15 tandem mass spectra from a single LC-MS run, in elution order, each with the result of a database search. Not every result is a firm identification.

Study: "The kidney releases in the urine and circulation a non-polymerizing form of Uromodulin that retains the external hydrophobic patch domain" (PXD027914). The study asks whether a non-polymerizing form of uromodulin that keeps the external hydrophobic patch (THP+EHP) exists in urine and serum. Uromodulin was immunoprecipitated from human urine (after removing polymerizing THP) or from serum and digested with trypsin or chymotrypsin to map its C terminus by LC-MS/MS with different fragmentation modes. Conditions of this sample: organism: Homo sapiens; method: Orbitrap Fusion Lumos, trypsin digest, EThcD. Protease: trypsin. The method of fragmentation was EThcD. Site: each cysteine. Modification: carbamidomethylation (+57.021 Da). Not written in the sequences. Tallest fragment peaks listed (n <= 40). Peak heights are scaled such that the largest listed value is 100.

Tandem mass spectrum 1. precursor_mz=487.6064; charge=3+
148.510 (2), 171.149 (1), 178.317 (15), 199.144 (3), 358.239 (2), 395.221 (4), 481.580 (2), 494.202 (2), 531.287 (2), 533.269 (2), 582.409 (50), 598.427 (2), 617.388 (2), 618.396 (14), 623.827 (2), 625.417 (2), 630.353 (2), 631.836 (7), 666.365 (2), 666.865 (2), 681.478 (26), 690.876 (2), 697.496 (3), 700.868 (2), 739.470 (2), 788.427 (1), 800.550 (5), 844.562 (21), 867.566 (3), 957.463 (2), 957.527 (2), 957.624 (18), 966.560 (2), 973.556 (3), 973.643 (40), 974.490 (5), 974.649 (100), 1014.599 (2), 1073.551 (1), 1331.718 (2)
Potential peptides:
#1 VVLVVPDKM(+15.99)STEK - 0.90
Elemental formula: C64H113N15O21S
Theoretical neutral mass: 1459.7956 Da
Fragment annotation: 171.149 = a2 | 199.144 = b2 | 623.827 = z11^2+ | 631.836 = y11^2+ | 666.365 = c12^2+ | 666.865 = c12^2+ M+1 | 739.470 = c7 | 867.566 = c8 | 1014.599 = c9 | 1331.718 = c12

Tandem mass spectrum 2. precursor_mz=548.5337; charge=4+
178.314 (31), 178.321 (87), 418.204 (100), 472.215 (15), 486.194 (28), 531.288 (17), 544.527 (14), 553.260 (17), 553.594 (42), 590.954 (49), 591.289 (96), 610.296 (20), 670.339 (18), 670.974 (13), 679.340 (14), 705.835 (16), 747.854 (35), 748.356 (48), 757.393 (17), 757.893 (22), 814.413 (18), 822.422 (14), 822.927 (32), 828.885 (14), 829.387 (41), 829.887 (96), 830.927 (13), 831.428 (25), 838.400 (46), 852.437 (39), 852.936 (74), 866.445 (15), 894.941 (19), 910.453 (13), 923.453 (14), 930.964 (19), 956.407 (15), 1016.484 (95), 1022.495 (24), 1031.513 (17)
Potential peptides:
#1 EKGEAFKPLNEAQAM(+15.99)AALEK - 0.90
Elemental formula: C95H155N25O32S
Theoretical neutral mass: 2190.0991 Da
Fragment annotation: 679.340 = c6 | 830.927 = z15^2+ | 831.428 = z15^2+ M+1 | 866.445 = z16^2+ | 910.453 = c17^2+ | 930.964 = z17^2+ | 1031.513 = c19^2+

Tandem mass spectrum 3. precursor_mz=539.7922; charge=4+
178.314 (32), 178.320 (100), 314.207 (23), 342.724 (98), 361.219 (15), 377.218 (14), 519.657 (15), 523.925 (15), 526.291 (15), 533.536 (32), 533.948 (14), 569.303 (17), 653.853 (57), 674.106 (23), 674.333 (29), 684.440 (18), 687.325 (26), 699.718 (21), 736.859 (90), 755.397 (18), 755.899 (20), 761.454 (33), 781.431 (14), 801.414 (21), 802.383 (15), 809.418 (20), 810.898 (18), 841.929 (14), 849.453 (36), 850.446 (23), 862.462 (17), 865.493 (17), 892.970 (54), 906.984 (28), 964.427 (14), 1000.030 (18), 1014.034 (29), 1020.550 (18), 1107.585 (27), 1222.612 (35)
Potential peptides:
#1 VPYGTLLCVSDKPLHSEIK - 0.99
Elemental formula: C97H158N24O29S
Theoretical neutral mass: 2155.1347 Da
Fragment annotation: 377.218 = c3 | 569.303 = z10^2+ | 755.397 = z13^2+ | 755.899 = z13^2+ M+1 | 761.454 = c7 | 849.453 = c15^2+ | 862.462 = z15^2+ | 892.970 = c16^2+ | 1014.034 = c18^2+ | 1020.550 = c9 | 1107.585 = c10 | 1222.612 = c11

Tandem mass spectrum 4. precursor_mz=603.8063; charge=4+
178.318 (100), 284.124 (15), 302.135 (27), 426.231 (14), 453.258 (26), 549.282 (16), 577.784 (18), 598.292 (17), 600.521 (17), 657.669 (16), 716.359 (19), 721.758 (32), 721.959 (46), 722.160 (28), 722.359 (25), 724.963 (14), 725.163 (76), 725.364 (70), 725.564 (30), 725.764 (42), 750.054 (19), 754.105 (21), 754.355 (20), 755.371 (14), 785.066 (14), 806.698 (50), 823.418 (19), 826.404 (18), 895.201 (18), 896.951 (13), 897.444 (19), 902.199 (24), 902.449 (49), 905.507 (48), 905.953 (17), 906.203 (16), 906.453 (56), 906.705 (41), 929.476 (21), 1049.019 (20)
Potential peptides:
#1 TQADYIGVTVEGPFKPHAYRY - 0.60
#2 none of these - 0.40
Fragment annotation: 284.124 = b3-NH3 | 750.054 = c20^3+ | 823.418 = y14-H2O^2+ | 929.476 = c17^2+

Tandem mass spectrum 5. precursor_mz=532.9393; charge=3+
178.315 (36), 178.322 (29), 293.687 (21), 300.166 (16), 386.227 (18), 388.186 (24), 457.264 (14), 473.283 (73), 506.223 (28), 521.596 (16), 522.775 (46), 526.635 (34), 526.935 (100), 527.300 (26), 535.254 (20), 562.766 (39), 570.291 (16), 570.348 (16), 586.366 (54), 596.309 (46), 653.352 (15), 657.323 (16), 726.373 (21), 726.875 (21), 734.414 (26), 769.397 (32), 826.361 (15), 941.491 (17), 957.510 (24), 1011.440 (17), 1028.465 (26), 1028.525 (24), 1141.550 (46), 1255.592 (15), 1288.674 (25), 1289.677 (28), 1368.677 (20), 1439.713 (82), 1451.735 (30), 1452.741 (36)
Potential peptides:
#1 EYIFSDAGQLNLAR - 0.75
#2 EYIFSDAGQINLAR - 0.25
The I/L forms fit the peaks equally well.
Fragment annotation (top candidate): 293.687 = y5^2+ | 386.227 = y7^2+ | 388.186 = b3-H2O | 457.264 = z4 | 473.283 = y4 | 522.775 = y10^2+ | 526.935 = precursor-H2O^3+ | 535.254 = b4-H2O | 570.291 = c4 | 570.348 = z5 | 586.366 = y5 | 596.309 = y11^2+ | 657.323 = c5 | 726.373 = z13^2+ | 726.875 = z13^2+ M+1 | 826.361 = b7 | 941.491 = z9 | 957.510 = y9 | 1011.440 = b9 | 1028.465 = c9 | 1028.525 = z10 | 1141.550 = c10 | 1255.592 = c11 | 1288.674 = z12 | 1289.677 = z12+H | 1368.677 = c12 | 1439.713 = c13 | 1451.735 = z13 | 1452.741 = z13+H

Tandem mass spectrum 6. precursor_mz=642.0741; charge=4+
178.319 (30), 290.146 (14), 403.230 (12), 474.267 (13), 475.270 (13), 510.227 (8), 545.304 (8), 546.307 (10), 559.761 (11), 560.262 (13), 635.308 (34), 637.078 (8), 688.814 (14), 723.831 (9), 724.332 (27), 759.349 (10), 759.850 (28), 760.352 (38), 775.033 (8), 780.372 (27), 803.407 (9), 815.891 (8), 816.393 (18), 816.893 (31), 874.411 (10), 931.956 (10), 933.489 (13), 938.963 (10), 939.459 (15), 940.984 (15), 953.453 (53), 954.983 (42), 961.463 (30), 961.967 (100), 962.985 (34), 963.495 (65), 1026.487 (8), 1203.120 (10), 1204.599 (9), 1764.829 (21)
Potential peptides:
#1 LIAAESFAGQDVLIHDPAEFEHR - 0.60
#2 none of these - 0.40
Fragment annotation: 775.033 = z21^3+ | 780.372 = y21^3+ | 803.407 = c22^3+ | 933.489 = c18^2+ | 1026.487 = z18^2+ | 1204.599 = c22^2+

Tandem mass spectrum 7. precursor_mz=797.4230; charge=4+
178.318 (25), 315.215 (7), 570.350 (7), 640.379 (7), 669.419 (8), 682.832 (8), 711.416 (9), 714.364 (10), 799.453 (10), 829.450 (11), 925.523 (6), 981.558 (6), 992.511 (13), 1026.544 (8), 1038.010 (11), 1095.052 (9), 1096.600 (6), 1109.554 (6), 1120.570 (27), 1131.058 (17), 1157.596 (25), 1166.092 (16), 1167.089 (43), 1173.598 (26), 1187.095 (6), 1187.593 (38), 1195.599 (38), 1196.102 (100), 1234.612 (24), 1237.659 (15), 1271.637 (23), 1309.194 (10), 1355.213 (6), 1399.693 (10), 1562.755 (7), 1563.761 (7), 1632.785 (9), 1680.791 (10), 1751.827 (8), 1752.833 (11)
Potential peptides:
#1 FMALAYQANAELPKPYPRPSLQIDPVTR - 0.50
#2 none of these - 0.50
Fragment annotation: 714.364 = c6 | 925.523 = z8 | 1237.659 = z22^2+ | 1309.194 = c23^2+

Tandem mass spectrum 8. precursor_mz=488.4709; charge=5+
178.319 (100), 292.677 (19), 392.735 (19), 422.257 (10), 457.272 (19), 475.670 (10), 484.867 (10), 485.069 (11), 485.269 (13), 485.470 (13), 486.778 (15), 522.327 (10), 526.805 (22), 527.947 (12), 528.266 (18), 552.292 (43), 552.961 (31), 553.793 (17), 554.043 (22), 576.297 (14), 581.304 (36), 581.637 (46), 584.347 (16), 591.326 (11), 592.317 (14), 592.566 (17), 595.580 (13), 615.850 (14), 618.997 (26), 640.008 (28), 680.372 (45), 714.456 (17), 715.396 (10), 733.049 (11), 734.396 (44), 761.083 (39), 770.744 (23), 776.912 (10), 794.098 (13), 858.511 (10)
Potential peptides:
#1 ILLPM(+15.99)ISGTHELEEALHLIHR - 0.50
#2 ILLPM(+15.99)ISGTHELEEALHLLHR - 0.50
The I/L forms fit the peaks equally well.
Fragment annotation (top candidate): 422.257 = z7^2+ | 475.670 = precursor-CH4SO^5+ | 484.867 = precursor-H2O^5+ | 485.069 = precursor-NH3^5+ | 485.269 = precursor-NH3^5+ M+1 | 485.470 = precursor-NH3^5+ M+2 | 486.778 = z8^2+ | 522.327 = z4 | 527.947 = z13^3+ | 552.292 = y14^3+ | 581.304 = y15^3+ | 581.637 = y15^3+ M+1 | 584.347 = b5 | 615.850 = y10^2+ | 618.997 = y16^3+ | 640.008 = c17^3+ | 680.372 = y11^2+ | 714.456 = c6 | 715.396 = c19^3+ | 734.396 = c13^2+ | 761.083 = c20^3+ | 858.511 = c8

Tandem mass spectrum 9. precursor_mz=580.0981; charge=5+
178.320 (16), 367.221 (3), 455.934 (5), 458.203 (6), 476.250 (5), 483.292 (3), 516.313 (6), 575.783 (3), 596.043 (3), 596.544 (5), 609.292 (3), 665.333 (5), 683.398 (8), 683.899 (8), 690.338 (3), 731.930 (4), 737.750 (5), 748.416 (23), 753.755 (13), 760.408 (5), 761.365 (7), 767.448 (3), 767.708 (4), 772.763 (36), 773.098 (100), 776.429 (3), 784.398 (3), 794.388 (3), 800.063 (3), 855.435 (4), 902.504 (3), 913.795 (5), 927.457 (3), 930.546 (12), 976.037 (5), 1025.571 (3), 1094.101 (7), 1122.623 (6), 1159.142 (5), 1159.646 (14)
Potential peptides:
#1 RPENFVGMHFFNPVHMMPLVEVIR - 0.60
#2 none of these - 0.40
Fragment annotation: 516.313 = y4 | 690.338 = c11^2+ | 760.408 = c6 | 761.365 = b19^3+ | 794.388 = b20^3+ | 800.063 = c20^3+ | 913.795 = c23^3+

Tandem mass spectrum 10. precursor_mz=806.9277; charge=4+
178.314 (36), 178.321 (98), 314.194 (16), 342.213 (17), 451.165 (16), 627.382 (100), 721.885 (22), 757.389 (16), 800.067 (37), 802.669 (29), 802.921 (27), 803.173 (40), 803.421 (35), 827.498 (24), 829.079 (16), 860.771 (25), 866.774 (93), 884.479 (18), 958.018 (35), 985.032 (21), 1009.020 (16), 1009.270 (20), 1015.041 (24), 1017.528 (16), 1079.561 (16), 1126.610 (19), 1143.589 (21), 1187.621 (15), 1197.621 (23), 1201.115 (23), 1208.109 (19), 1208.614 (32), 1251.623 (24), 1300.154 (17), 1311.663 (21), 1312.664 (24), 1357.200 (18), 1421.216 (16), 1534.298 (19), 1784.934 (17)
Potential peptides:
#1 MKPYPIHCVSIVIPVYNEQESLPELLR - 0.90
Elemental formula: C147H234N36O41S2
Theoretical neutral mass: 3223.6774 Da
Fragment annotation: 314.194 = y5^2+ | 627.382 = y5 | 721.885 = c12^2+ | 800.067 = b20^3+ | 802.669 = precursor-NH3^4+ | 802.921 = precursor-NH3^4+ M+1 | 803.173 = precursor-NH3^4+ M+2 | 803.421 = precursor-NH3^4+ M+3 | 827.498 = y7 | 829.079 = b21^3+ | 866.774 = b22^3+ | 884.479 = c7 | 958.018 = c16^2+ | 1015.041 = c17^2+ | 1017.528 = b26^3+ | 1079.561 = c18^2+ | 1197.621 = z10 | 1208.109 = c20^2+ | 1208.614 = c20^2+ M+1 | 1251.623 = c21^2+ | 1311.663 = z11 | 1312.664 = z11+H | 1421.216 = c24^2+ | 1534.298 = c26^2+ | 1784.934 = z15+H

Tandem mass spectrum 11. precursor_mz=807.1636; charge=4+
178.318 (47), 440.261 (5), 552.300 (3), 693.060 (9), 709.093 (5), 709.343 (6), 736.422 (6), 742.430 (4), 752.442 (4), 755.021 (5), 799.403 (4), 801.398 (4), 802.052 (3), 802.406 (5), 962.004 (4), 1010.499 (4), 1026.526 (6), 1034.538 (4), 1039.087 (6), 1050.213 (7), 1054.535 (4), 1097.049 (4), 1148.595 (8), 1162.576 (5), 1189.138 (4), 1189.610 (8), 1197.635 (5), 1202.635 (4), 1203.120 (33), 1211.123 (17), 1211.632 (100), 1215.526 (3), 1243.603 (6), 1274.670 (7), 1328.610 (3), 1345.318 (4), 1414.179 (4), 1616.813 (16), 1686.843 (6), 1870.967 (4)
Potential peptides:
#1 M(+15.99)ISSQEVGTLITALGCGIGRDEYNIDKLR - 0.60
#2 none of these - 0.40
Fragment annotation: 742.430 = z6 | 1034.538 = z8 | 1097.049 = c21^2+ | 1414.179 = c26^2+

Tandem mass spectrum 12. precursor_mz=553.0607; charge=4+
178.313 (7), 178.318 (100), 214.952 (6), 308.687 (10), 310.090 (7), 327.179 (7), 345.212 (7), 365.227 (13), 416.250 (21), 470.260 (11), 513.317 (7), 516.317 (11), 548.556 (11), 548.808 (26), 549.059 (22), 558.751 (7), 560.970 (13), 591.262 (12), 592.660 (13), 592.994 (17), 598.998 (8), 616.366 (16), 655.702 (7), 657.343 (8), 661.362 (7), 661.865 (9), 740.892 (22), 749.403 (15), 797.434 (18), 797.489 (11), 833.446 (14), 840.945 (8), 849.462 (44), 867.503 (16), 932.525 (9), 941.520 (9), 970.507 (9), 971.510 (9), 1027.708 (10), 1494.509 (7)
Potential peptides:
#1 ASATESLRHEITALLSLATPK - 0.90
Elemental formula: C96H165N27O32
Theoretical neutral mass: 2208.2114 Da
Fragment annotation: 308.687 = y6^2+ | 345.212 = y3 | 365.227 = y7^2+ | 416.250 = y4 | 513.317 = z5 | 548.556 = precursor-H2O^4+ | 548.808 = precursor-NH3^4+ | 549.059 = precursor-NH3^4+ M+1 | 560.970 = b16^3+ | 616.366 = y6 | 657.343 = c12^2+ | 740.892 = b14^2+ | 749.403 = c14^2+ | 797.434 = b15^2+ | 833.446 = c8 | 840.945 = b16^2+ | 849.462 = c16^2+ | 867.503 = z16^2+ | 941.520 = c18^2+ | 970.507 = c9 | 971.510 = c9 M+1

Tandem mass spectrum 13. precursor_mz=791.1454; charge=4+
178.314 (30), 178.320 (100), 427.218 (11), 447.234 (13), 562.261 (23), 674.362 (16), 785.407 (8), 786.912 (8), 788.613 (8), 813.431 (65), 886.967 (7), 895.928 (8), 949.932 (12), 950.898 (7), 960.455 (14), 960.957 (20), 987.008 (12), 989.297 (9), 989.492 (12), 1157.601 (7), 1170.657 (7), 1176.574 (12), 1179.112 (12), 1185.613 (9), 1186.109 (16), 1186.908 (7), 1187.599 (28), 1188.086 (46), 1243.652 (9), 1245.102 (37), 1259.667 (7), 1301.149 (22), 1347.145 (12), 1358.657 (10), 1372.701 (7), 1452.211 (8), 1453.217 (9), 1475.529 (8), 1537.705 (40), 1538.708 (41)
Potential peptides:
#1 APFNDAACQVVEAFRPEVVSFHFGLPEK - 0.90
Elemental formula: C145H213N37O41S
Theoretical neutral mass: 3160.5440 Da
Fragment annotation: 447.234 = c4 | 562.261 = c5 | 674.362 = z6 | 813.431 = z14^2+ | 886.967 = z15^2+ | 895.928 = c16^2+ | 960.455 = c17^2+ | 960.957 = c17^2+ M+1 | 987.008 = z17^2+ | 1176.574 = c21^2+ | 1243.652 = z11 | 1245.102 = c22^2+ | 1259.667 = y11 | 1301.149 = z23^2+ | 1347.145 = c24^2+ | 1358.657 = z24^2+ | 1372.701 = z12 | 1452.211 = c26^2+ | 1537.705 = c14 | 1538.708 = c14 M+1

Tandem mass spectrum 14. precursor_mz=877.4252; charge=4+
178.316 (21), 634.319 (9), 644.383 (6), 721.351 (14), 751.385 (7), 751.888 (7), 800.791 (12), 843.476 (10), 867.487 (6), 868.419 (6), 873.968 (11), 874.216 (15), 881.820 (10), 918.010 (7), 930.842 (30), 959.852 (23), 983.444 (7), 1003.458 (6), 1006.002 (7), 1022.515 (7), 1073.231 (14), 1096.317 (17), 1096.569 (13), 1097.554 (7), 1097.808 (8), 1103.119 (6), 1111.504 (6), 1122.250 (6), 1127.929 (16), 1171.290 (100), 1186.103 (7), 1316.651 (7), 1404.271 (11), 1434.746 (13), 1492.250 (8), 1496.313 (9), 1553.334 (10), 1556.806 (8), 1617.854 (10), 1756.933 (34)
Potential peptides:
#1 GRTFEDVLAEAQALGYAEADPTFDVEGIDAAHK - 0.60
#2 none of these - 0.40
Fragment annotation: 751.385 = b14^2+ | 751.888 = b14^2+ M+1 | 1003.458 = y19^2+

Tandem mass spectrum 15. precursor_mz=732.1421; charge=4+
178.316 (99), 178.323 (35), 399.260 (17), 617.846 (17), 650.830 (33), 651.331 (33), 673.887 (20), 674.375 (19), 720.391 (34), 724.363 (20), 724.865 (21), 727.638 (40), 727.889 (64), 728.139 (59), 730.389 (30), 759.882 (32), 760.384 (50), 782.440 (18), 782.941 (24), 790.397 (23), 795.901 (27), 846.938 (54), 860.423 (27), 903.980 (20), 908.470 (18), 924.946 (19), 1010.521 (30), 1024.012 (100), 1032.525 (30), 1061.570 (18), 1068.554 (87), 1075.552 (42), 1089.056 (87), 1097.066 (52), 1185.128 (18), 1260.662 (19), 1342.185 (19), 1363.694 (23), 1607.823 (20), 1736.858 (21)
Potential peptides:
#1 LAESHTPLVATLLAEDAALTSTPEAYLK - 0.90
Elemental formula: C131H213N31O44
Theoretical neutral mass: 2924.5383 Da
Fragment annotation: 399.260 = internal ATLL | 673.887 = b13^2+ | 720.391 = y6 | 727.638 = precursor-H2O^4+ | 727.889 = precursor-NH3^4+ | 728.139 = precursor-NH3^4+ M+1 | 782.440 = c15^2+ | 782.941 = c15^2+ M+1 | 790.397 = y15^2+ | 846.938 = y16^2+ | 908.470 = y8 | 1061.570 = c21^2+ | 1260.662 = c25^2+ | 1342.185 = c26^2+ | 1363.694 = z13